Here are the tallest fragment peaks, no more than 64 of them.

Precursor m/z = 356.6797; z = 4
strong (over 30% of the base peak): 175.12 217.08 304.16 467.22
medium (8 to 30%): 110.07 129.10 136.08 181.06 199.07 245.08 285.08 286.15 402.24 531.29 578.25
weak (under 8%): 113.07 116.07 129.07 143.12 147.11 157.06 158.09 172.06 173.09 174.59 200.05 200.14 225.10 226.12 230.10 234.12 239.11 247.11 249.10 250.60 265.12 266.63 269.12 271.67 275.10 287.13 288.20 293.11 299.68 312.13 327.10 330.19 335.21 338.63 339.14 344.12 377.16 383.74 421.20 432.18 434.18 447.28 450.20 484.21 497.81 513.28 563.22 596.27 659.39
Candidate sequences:
1. QQHGEANKENIR | probable, 90%
Mods: none | Molecular formula: C57H94N22O21 | Precursor error: -4.7 ppm | Matched intensity: 18% | Bonds covered: 5 of 11 | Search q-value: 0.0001 | Protein match: Pre-mRNA-splicing factor SPF27 (BCAS2, O75934) | Organism: Homo sapiens | Stretches of unproven order: Q1-N7
Explained peaks: 110.07 immonium H, 158.09 y1-NH3, 175.12 y1, 288.20 y2, 330.19 y5 2+, 377.16 b3-NH3, 402.24 y3, 434.18 b4-NH3, 513.28 y4-H2O, 531.29 y4, 563.22 b5-NH3, 659.39 y5

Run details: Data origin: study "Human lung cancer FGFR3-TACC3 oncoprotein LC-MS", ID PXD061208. Derived from Homo sapiens. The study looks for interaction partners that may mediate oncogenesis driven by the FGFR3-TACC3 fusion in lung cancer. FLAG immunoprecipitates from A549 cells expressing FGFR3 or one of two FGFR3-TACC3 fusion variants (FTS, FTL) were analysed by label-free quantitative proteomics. Recorded for this sample: strain: A549; material: cell lysate immunoprecipitate; extract: anti-FLAG immunoprecipitation. Proteolytic enzyme: trypsin. Instrument and fragmentation method: Orbitrap Exploris 480, HCD.